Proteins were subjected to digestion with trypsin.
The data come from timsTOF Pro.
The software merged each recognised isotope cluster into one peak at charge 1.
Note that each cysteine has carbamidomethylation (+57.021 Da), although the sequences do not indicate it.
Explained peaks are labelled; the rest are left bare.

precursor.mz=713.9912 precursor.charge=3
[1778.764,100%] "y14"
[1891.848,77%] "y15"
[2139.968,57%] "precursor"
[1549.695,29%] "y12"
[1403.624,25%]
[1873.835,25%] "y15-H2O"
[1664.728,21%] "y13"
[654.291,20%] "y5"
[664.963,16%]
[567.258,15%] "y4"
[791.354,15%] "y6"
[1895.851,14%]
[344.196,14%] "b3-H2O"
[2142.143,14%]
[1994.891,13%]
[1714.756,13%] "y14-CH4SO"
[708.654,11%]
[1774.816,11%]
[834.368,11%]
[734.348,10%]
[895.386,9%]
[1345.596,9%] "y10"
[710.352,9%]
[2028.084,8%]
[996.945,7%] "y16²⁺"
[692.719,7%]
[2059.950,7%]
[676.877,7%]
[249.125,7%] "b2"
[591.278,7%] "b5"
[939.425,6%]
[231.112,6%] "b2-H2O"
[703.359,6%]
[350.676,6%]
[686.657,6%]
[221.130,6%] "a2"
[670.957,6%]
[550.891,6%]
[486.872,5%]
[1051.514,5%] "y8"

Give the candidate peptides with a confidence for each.
FTLNDFGFM(ox)IFHSPYCK - near certain, 99%

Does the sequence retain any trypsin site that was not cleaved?
No.